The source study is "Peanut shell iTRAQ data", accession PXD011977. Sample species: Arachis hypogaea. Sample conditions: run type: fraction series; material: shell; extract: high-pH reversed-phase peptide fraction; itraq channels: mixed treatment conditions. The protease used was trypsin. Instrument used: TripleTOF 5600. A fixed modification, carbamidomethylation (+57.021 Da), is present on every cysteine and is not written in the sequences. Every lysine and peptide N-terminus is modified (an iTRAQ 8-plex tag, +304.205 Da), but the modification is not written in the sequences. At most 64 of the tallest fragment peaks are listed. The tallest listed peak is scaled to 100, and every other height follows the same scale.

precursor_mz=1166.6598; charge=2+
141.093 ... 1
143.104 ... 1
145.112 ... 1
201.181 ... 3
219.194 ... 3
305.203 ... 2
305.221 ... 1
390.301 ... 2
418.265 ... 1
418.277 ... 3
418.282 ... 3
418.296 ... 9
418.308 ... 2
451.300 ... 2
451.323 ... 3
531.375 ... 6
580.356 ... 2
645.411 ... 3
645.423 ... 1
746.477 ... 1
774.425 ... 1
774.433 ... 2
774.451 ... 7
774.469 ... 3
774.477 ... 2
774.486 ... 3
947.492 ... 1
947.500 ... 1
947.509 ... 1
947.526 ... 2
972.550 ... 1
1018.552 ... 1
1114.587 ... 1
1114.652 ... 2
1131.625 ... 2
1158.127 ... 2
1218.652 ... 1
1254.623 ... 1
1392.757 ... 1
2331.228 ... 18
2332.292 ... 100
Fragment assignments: 390.30 -> a1, 418.30 -> b1, 451.32 -> y1, 531.38 -> b2, 580.36 -> y2, 645.42 -> b3, 774.47 -> b4, 947.51 -> y5, 972.55 -> b6, 1018.55 -> y6, 1114.59 -> y7-NH3, 1114.65 -> b8, 1131.63 -> y7, 1158.13 -> parent-NH3(2+), 1218.65 -> y8, 2332.29 -> parent
Candidate: IINEPTAASLAYGFEK
Match probability: 99%
Bonds covered: 11 of 15 | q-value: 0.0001 | Measured neutral mass: 2331.305 Da | Residues the ladder does not order: P5-T6, Y12-F14